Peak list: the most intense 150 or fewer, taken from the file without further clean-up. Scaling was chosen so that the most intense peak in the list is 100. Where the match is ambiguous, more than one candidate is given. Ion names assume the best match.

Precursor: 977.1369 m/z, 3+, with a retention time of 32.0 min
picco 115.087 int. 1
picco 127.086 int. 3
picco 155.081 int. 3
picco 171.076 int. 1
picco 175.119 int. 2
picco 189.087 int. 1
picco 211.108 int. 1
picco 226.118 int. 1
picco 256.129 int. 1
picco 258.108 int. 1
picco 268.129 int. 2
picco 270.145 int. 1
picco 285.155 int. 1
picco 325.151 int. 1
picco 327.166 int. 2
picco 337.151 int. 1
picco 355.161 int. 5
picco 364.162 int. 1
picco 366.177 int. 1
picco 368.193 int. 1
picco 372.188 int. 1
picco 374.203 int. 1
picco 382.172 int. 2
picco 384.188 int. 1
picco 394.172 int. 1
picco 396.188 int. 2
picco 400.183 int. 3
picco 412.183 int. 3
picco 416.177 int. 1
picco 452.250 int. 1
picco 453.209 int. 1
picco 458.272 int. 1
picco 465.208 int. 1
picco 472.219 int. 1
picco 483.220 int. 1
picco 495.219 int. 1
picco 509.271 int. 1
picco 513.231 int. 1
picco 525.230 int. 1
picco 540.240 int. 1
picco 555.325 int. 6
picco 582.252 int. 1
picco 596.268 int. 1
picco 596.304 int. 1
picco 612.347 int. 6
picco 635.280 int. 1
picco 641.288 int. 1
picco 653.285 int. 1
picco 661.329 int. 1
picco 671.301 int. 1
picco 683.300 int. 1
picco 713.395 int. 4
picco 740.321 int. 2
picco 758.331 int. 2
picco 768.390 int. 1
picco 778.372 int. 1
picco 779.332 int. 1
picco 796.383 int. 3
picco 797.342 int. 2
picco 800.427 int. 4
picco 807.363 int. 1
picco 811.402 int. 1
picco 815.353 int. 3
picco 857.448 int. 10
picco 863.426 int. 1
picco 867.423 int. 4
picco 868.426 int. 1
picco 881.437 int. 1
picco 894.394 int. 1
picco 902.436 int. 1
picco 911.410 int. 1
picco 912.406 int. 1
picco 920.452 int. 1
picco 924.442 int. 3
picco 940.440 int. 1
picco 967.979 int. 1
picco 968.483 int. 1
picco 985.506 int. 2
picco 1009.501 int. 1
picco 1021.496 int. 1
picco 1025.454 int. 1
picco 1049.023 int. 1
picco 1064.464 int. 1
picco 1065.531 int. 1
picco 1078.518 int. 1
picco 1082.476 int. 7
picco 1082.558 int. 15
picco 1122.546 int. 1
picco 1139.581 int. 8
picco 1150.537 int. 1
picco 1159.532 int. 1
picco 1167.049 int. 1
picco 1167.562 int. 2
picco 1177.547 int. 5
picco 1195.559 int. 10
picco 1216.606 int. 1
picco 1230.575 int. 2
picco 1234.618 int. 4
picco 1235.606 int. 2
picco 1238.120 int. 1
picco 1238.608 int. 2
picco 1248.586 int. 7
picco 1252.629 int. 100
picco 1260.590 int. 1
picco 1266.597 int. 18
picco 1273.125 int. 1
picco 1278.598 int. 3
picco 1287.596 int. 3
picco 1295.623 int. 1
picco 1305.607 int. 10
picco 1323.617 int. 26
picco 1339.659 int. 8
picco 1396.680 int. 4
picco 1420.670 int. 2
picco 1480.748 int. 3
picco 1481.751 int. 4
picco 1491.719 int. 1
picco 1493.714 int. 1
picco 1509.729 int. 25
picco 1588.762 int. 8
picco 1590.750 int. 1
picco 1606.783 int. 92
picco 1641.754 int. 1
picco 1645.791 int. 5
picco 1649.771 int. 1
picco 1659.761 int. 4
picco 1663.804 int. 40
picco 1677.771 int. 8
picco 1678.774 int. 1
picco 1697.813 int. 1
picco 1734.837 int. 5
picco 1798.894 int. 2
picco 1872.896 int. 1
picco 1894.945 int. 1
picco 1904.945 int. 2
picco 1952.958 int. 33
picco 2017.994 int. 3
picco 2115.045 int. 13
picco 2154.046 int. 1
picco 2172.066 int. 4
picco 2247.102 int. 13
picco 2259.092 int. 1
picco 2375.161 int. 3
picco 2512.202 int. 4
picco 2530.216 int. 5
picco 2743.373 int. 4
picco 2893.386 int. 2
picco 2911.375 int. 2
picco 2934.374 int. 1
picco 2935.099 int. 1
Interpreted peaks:
  175.12 y1 +R
  458.27 y4 +P[Oxidation]GI
  555.33 y5 +P
  612.35 y6 +G
  713.40 y7 +T
  800.43 y8 +S
  857.45 y9 +G
  985.51 y10 +Q
  1082.56 y11 +P
  1139.58 y12 +G
  1252.63 y13 +P[Oxidation]
  1339.66 y14 +S
  1396.68 y15 +G
  1509.73 y16 +P[Oxidation]
  1606.78 y17 +P
  1663.80 y18 +G
  1734.84 y19 +A
  1904.95 y21 +GL
  2017.99 y22 +P[Oxidation]
  1009.50 y22++
  2115.05 y23 +P
  2172.07 y24 +G
  2259.09 y25 +S
  2530.22 y28 +P[Oxidation]GT
  155.08 b2 +GP
  256.13 b3 +T
  400.18 b5 +GS
  513.23 b6 +P[Oxidation]
  671.30 b8 +GT
  758.33 b9 +S
  815.35 b10 +G
  1025.45 b12 +PP[Oxidation]
  1082.48 b13 +G
  1195.56 b14 +L
  1266.60 b15 +A
  1323.62 b16 +G
  1420.67 b17 +P
  1590.75 b19 +P[Oxidation]G
  1677.77 b20 +S
  968.48 y10-NH3
  1065.53 y11-NH3
  1122.55 y12-NH3
  1234.62 y13-H2O
  1235.61 y13-NH3
  661.33 y14-H2O++
  1491.72 y16-H2O
  1588.76 y17-H2O
  1645.79 y18-H2O
  1049.02 y23-H2O++
  2154.05 y24-H2O
  2512.20 y28-H2O
  382.17 b5-H2O
  495.22 b6-H2O
  653.29 b8-H2O
  740.32 b9-H2O
  797.34 b10-H2O
  894.39 b11-H2O
  1064.46 b13-H2O
  1177.55 b14-H2O
  1248.59 b15-H2O
  1305.61 b16-H2O
  1659.76 b20-H2O
  127.09 a2
  372.19 a5
  1167.56 a14
  1238.61 a15
  1295.62 a16
  1649.77 a20
  171.08 internal P[Oxidation]G
  189.09 internal TS
  211.11 internal PP[Oxidation]
  226.12 internal PQ
  258.11 internal GSP[Oxidation]
  268.13 internal GPP[Oxidation]
  325.15 internal GPP[Oxidation]G
  355.16 internal SGPP[Oxidation]
  396.19 internal P[Oxidation]GPQ
  416.18 internal P[Oxidation]GTSG
  452.25 internal PP[Oxidation]GLA
  453.21 internal P[Oxidation]GPQG
  509.27 internal PP[Oxidation]GLAG
  525.23 internal PP[Oxidation]GSP[Oxidation]G
  540.24 internal P[Oxidation]GPQGS
  1678.77 b20 isotope
Candidate: GPTGSP[Oxidation]GTSGPP[Oxidation]GLAGPP[Oxidation]GSP[Oxidation]GPQGSTGPP[Oxidation]GIR, 70% or another sequence or form, 30%
Measured neutral mass: 2928.389 Da

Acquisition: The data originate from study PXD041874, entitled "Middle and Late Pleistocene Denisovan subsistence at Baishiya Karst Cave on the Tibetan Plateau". Conditions of this sample: material: bone; setting: modern reference specimen. Proteolytic enzyme: trypsin. Instrument | Orbitrap Exploris 480.